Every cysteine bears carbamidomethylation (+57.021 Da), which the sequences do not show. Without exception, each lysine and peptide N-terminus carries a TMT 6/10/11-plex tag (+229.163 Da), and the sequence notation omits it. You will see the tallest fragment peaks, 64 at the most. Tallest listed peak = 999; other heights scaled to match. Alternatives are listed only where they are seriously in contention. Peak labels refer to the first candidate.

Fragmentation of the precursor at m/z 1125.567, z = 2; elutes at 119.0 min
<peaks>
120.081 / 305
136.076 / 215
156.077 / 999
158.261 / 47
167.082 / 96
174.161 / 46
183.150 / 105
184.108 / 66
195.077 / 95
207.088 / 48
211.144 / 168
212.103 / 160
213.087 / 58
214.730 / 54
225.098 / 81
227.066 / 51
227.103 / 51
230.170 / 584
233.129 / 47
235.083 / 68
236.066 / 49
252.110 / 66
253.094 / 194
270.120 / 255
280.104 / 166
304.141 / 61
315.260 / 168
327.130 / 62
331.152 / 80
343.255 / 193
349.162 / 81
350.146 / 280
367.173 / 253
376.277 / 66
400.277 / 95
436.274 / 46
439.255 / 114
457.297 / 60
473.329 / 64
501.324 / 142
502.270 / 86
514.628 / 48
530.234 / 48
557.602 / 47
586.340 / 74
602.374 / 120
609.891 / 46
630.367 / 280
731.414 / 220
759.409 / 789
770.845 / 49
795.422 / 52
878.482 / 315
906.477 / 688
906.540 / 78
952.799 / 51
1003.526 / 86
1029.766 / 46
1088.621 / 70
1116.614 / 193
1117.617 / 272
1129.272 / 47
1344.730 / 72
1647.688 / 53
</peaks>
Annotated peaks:
156.08	y1
270.12	y2
367.17	y3
530.23	y4
343.26	b1
400.28	b2
501.32	b3
630.37	b4
759.41	b5
906.48	b6
1003.53	b7
1116.61	b8
1344.73	b10
252.11	y2-H2O
253.09	y2-NH3
349.16	y3-H2O
350.15	y3-NH3
315.26	a1
473.33	a3
602.37	a4
731.41	a5
878.48	a6
1088.62	a8
183.15	int(PL-CO)
184.11	int(PN-CO)
211.14	int(PL)
212.10	int(PN)
439.26	int(PLID)
120.08	imm(F)
136.08	imm(Y)
230.17	intact tag
Ranking:
  LGTEEFPLIDQTFYPNH (very strong)
Molecular formula: C102[13C]4H153N22[15N]O31; Monoisotopic mass: 2249.1207 Da; Cleavages seen: 13 of 16; Protein's organism: Mus musculus

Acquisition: The sample was prepared from Mus musculus. The proteins were cleaved with trypsin. Measurements were performed with Orbitrap Fusion Lumos as the instrument.